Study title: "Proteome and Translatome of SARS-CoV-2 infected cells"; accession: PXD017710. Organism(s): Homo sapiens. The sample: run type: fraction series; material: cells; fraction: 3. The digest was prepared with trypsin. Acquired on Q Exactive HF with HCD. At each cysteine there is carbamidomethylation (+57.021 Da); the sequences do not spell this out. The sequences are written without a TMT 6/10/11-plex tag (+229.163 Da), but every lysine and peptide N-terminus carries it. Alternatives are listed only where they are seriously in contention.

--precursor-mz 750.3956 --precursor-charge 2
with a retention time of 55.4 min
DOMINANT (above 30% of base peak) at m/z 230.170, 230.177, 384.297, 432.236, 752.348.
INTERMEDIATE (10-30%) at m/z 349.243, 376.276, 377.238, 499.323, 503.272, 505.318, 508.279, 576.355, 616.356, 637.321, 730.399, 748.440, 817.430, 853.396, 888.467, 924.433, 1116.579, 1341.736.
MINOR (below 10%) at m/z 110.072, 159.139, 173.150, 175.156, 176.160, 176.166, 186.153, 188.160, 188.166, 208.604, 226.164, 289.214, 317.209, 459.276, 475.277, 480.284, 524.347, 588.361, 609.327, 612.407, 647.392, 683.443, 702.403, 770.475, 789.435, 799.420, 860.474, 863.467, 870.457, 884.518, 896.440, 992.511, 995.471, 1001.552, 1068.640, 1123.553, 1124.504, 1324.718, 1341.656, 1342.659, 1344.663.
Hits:
* FMEDTAAEK - secure, 99%
Mods: only the fixed ones
Calculated mass: 1498.7743 Da
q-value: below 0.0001
Species: Homo sapiens
Stretches of unproven order: none
Assigned peaks:
intact tag: 230.170
a1: 349.243
y1: 376.276
b1: 377.238
y6++: 432.236
a2: 480.284
y2: 505.318
b2: 508.279
y3: 576.355
a3: 609.327
b3: 637.321
y4: 647.392
y5: 748.440
b4: 752.348
b5: 853.396
y6: 863.467
a6: 896.440
b6: 924.433
y7: 992.511
b7: 995.471
y8: 1123.553
b8: 1124.504